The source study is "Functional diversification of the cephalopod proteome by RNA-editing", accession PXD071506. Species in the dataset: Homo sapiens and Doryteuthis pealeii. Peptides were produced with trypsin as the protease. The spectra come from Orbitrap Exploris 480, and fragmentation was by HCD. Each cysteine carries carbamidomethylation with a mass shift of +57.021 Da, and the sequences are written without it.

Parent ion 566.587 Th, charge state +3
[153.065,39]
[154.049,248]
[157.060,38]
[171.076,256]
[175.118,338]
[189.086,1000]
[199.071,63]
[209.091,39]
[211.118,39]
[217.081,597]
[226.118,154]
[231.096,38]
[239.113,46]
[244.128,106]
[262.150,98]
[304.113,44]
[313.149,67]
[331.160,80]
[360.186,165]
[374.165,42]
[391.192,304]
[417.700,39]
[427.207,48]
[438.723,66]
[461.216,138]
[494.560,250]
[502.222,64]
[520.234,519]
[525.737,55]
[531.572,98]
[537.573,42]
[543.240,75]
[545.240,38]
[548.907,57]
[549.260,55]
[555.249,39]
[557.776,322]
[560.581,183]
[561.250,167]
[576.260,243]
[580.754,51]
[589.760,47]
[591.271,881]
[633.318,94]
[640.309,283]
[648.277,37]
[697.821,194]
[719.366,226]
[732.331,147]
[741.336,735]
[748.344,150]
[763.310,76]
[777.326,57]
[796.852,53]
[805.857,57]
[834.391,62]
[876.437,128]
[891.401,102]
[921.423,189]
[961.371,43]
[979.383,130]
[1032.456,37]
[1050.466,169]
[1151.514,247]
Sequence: SESDKTESDKAESER - 99%
Chemical formula: C65H108N20O33
Monoisotopic mass: 1696.7388 Da
Intensity explained: 77%
Bond coverage: 13 of 14
Protein: Neurofilament protein (NF220, Q25388)
Residues: 596-610
Observed mass: 1696.739 Da
Residues whose order the peaks leave open: S13-E14
Assignments: a2 189.086; y5 591.271; y13 2+ 741.336; b2 217.081; y4 520.234; y1 175.118; y3 391.192; y11 2+ 640.309; y13 3+ 494.560; y10 1151.514; y10 2+ 576.260; y6 719.366; y12 2+ 697.821; y8 921.423; precursor-H2O 3+ 560.581; y9 1050.466; y6 2+ 360.186; y13-H2O 2+ 732.331; y8 2+ 461.216; b9 979.383; DK internal 244.128; SDK internal 331.160; SDK-H2O internal 313.149; y4-H2O 502.222; b2-H2O 199.071; y7 834.391; b7 777.326; y14 2+ 805.857; y9 2+ 525.737; y14-H2O 2+ 796.852; b11-H2O 2+ 580.754; b11 2+ 589.760; b3 304.113; b9-H2O 961.371; y14 3+ 537.573; y3-NH3 374.165; y7 2+ 417.700; b10-H2O 2+ 545.240; TE internal 231.096; y9-H2O 1032.456; b6 648.277